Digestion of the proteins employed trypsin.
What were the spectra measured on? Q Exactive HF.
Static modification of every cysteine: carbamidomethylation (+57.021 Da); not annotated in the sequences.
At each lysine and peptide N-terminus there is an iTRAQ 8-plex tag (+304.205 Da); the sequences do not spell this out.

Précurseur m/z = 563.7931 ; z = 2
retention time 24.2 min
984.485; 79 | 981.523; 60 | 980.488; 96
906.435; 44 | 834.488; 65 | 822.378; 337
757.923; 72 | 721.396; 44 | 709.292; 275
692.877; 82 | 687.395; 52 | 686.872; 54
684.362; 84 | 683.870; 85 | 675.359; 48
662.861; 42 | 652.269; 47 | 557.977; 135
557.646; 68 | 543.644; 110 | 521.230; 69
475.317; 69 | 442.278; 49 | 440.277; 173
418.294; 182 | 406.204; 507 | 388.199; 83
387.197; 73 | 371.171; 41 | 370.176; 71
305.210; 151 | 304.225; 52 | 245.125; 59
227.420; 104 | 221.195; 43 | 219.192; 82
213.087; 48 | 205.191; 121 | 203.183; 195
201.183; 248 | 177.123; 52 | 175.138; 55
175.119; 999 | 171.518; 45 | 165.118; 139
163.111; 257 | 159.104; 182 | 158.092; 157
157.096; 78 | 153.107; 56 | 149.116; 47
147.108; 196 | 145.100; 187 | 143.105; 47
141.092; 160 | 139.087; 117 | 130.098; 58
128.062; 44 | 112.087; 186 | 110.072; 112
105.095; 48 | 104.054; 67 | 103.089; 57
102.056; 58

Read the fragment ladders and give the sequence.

Precursor (2+) at m/z 563.7931: neutral mass 1125.572 Da.

y ladder, read from the C-terminal end, beginning with water plus a proton (19.018):
y1 175.119: +156.101 = R
y 406.204: +231.085 = a gap, perhaps A + C(+57.02)
y 521.230: +115.026 = D
y 652.269: +131.039 = M
y 709.292: +57.023 = G
Step from the final y ion to the whole peptide (MH+): 417.29 = L/I with the terminal +304.21

Take a proton (1.007) as the start and read the b series from the N-terminus:
b1 418.294: +417.287 = L/I with the terminal +304.21
b2 475.317: +57.023 = G

The steps fix LGMD{231.085}R, where a mass stands for residues that they leave open. Leu and Ile weigh the same, so both are written L.

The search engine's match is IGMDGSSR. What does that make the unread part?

The gap of 231.085 is GSS, calculated 231.086.
Peptide mass: 1125.576 Da (calculated).

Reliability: 98%
Fragment annotation: imm M (104.054), imm R-NH3 (112.087), y1-NH3 (158.092), y1 (175.119), y2-NH3 (245.125), whole tag (305.210), y4 (406.204), b1 (418.294), b2 (475.317), y5 (521.230), y6 (652.269), y7 (709.292)